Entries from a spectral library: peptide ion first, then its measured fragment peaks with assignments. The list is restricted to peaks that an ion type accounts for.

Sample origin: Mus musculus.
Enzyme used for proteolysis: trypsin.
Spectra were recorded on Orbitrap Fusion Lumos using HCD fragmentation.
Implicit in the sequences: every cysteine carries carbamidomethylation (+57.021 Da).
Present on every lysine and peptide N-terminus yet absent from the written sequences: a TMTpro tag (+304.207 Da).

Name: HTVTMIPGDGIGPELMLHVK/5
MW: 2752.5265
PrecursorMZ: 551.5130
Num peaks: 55
104.052 41 M immonium
110.071 142 H immonium
155.082 216 int(PG)
199.107 68 int(PE-CO)
209.139 63 int(HV-CO)
221.640 39 b1^2
227.103 183 int(PE)
233.095 33 int(TM)
237.134 46 int(HV)
243.133 54 int(EL)
251.150 40 int(LH)
263.158 51 b2-H2O^2
270.108 342 int(PGD)
272.164 136 b2^2
284.124 131 int(GPE)
305.214 66 whole tag
312.693 53 b3-H2O^2
321.699 135 b3^2
327.130 635 int(PGDG)
340.187 171 int(PEL)
344.227 332 y3^2
363.217 999 b4-H2O^2
372.222 829 b4^2
374.175 34 int(ELM)
382.191 53 int(MLH)
397.208 69 int(IGPE)
400.769 90 y4^2
428.737 362 b5-H2O^2
437.743 391 b5^2
442.274 157 b1
451.320 876 y1
466.289 84 y5^2
471.226 64 int(PELM)
485.282 41 b6-H2O^2
494.284 211 b6^2
522.831 202 y6^2
525.310 44 b2-H2O
543.321 114 b2
578.348 71 y7-H2O^2
584.307 32 int(PELML)
587.354 195 y7^2
635.879 155 y8^2
642.390 139 b3
657.346 55 b10^2
664.391 339 y9^2
687.449 468 y3
721.370 56 int(PELMLH)
725.426 107 b4-H2O
743.437 144 b4
800.533 166 y4
846.483 55 a5
856.469 101 b5-H2O
874.479 332 b5
931.574 47 y5
987.562 456 b6
How sure: secure

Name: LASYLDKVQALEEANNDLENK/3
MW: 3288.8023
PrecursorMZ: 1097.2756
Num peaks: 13
305.214 850 whole tag
390.304 462 a1
418.298 999 b1
451.319 793 y1
489.334 434 b2
565.362 446 y2
576.368 406 b3
694.405 434 y3
700.424 326 b7^2
807.488 343 y4
813.987 419 b9^2
967.539 515 b6
1036.564 273 y6
How sure: secure

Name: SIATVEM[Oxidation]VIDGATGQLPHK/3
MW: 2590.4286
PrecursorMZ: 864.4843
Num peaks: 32
101.071 36 Q immonium
110.071 109 H immonium
186.087 62 int(GQ)
229.119 61 int(VE)
235.119 124 int(PH)
277.086 118 int(EM[Oxidation])
287.135 93 int(TGQ)
294.693 135 y2^2
305.215 112 whole tag
343.219 298 y3^2
451.321 523 y1
505.330 78 b2
542.826 75 y7^2
576.370 185 b3
588.380 136 y2
606.856 130 y9^2
659.406 91 b4-H2O
677.417 317 b4
685.432 999 y3
758.481 62 b5-H2O
776.484 309 b5
798.518 112 y4
843.147 91 precursor-CH4SO^3
905.526 220 b6
983.604 113 y6
988.563 135 b7-CH4SO
1052.560 210 b7
1084.634 82 y7
1087.635 96 b8-CH4SO
1151.619 83 b8
1212.701 82 y9
1327.723 145 y10
How sure: secure

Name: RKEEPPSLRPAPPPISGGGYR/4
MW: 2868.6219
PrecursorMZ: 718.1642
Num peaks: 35
136.076 144 Y immonium
158.092 52 y1-NH3
175.119 205 y1
305.215 51 whole tag
452.239 200 y9^2
500.765 279 y10^2
511.834 178 b3^2
567.845 52 b4-NH3^2
568.014 406 b9^3
576.356 362 b4^2
596.279 70 y6
624.044 162 b11^3
688.749 55 b13^3
713.660 122 precursor-H2O^4
713.909 661 precursor-NH3^4
714.158 639 precursor-NH3^4 iso1
758.792 82 b15^3
773.463 92 b8^2
773.960 119 b8^2 iso1
787.802 50 b16^3
803.780 64 y20^3
806.415 167 y8
825.817 54 b18^3
826.154 103 b18^3 iso1
843.005 213 b9-NH3^2
844.824 210 b19^3
851.462 70 y17-NH3^2
859.971 999 y17^2
903.469 237 y9
915.980 61 y18-NH3^2
924.494 130 y18^2
927.053 125 b11-NH3^2
983.493 52 y10-NH3
1000.522 350 y10
1168.612 551 y12
How sure: secure

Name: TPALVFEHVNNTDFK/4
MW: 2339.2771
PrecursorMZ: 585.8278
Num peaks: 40
102.055 62 E immonium
110.071 245 H immonium
120.081 641 F immonium
169.097 30 int(PA)
189.087 46 int(TD-CO)
199.071 52 int(TD-H2O)
217.082 51 int(TD)
237.135 49 int(HV)
249.098 34 int(EH-H2O)
267.109 46 int(EH)
282.181 28 int(PAL)
299.697 107 y2^2
305.214 129 whole tag
366.178 30 int(EHV)
406.263 401 b1
414.178 141 int(FEH)
451.320 999 y1
465.221 27 int(HVNN)
513.245 98 int(VFEH)
546.358 79 a3
574.353 745 b3
598.389 579 y2
600.341 240 b8^2
630.835 31 y8-H2O^2
639.843 32 y8^2
649.878 102 b9^2
659.444 69 a4
687.437 672 b4
695.408 50 y3-H2O
706.897 208 b10^2
713.415 272 y3
763.919 113 b11^2
786.506 205 b5
805.436 40 b12-H2O^2
863.444 75 b13-NH3^2
871.958 123 b13^2
933.576 46 b6
1024.538 32 y6-H2O
1042.549 41 y6
1062.617 205 b7
How sure: secure